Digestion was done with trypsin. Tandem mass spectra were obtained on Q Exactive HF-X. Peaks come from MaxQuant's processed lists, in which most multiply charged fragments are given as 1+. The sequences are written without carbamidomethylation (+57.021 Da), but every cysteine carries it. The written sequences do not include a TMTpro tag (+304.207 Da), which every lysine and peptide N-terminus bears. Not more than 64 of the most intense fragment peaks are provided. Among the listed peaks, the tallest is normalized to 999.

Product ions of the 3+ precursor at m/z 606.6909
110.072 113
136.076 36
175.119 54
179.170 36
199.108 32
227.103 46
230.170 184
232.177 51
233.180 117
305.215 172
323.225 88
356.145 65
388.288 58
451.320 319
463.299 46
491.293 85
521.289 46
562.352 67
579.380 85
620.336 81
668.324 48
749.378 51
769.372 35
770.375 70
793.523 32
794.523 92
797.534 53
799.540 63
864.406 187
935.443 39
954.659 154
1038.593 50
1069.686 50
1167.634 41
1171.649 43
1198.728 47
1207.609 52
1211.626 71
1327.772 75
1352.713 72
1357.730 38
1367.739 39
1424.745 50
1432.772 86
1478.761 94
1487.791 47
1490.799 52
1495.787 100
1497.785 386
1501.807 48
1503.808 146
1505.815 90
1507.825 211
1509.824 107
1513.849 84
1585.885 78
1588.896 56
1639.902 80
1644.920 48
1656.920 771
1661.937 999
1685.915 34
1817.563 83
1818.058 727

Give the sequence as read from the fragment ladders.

The precursor ion (m/z 606.6909, charge 3+) has a neutral mass of 1817.051 Da.

y series (read from the C-terminus; start 19.018, water plus a proton):
y1 451.320: +432.302 = K(+304.21)
y3 954.659: +503.339 = a gap that may be A + K(+304.21) (this step gives no order)
y4 1069.686: +115.027 = D
y5 1198.728: +129.042 = E
y6 1327.772: +129.044 = E
From the last y ion up to MH+: 490.29 = W with the terminal +304.21

With a proton (1.007) as the starting point, the b ladder from the N-terminus reads:
b1 491.293: +490.286 = W with the terminal +304.21
b2 620.336: +129.043 = E
b3 749.378: +129.042 = E
b4 864.406: +115.028 = D
b5 935.443: +71.037 = A
b6 1367.739: +432.296 = K(+304.21)
Remaining mass between the last b ion and MH+ - H2O: 432.31 = K(+304.21)

The matched peptide reads WEEDAKK and has a calculated mass of 1817.050 Da.

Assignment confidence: near certain, 99%
Explained peaks: p 1818.06; y1 451.32; b4 864.41; whole tag 305.22; y3 954.66; b1 491.29; b2 620.34; y6 1327.77; b3 749.38; y4 1069.69; y5 1198.73; a1 463.30; b5 935.44; b6 1367.74